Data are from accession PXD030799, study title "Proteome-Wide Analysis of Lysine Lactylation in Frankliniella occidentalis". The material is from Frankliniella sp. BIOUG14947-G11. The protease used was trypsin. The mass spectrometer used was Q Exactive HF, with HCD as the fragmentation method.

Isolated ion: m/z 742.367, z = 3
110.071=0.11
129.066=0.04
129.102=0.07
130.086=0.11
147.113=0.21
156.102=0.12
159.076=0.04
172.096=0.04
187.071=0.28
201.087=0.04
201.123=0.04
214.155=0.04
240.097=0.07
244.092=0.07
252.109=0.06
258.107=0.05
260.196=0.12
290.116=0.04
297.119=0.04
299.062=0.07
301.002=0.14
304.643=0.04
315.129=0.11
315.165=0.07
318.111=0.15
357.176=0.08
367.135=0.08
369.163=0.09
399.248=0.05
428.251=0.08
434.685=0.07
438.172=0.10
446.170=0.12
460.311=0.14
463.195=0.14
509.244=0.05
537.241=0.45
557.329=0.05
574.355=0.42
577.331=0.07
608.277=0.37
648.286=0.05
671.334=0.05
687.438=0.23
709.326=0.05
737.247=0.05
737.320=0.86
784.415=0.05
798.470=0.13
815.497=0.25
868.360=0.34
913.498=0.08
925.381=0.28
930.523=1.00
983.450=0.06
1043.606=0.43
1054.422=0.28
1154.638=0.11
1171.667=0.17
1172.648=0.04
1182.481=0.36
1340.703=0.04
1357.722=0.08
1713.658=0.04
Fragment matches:
* 147.113 = y1
* 260.196 = y2
* 460.311 = y3
* 574.355 = y4
* 687.438 = y5
* 815.497 = y6
* 930.523 = y7
* 1043.606 = y8
* 1171.667 = y9
* 1357.722 = y11
* 252.109 = b2
* 367.135 = b3
* 438.172 = b4
* 537.241 = b5
* 608.277 = b6
* 304.643 = b6(2+)
* 737.320 = b7
* 369.163 = b7(2+)
* 868.360 = b8
* 434.685 = b8(2+)
* 925.381 = b9
* 463.195 = b9(2+)
* 1054.422 = b10
* 1182.481 = b11
* 648.286 = b12(2+)
* 983.450 = b17(2+)
* 129.102 = y1-18
* 130.086 = y1-17
* 557.329 = y4-17
* 798.470 = y6-17
* 913.498 = y7-17
* 1154.638 = y9-17
* 577.331 = y9-18(2+)
* 1340.703 = y11-17
* 509.244 = a5
* 709.326 = a7
* 159.076 = int DA-28
* 187.071 = int DA
* 201.087 = int AE
* 240.097 = int EQ-18
* 244.092 = int DQ
* 258.107 = int EQ
* 297.119 = int GEQ-18
* 315.129 = int GEQ
* 315.165 = int NK[Lactyl]
* 318.111 = int EMG
* 357.176 = int QID
* 428.251 = int LNK[Lactyl]
* 446.170 = int MGEQ
* 110.071 = immonium H
Candidate: HNDAVAEMGEQIDQLNK[Lactyl]LK [high]
PTMs: lactylation on K17; Chemical formula: C93H153N27O34S; Calculated monoisotopic mass: 2224.0794 Da; Observed mass: 2224.079 Da; Residues whose order the peaks leave open: H1-N2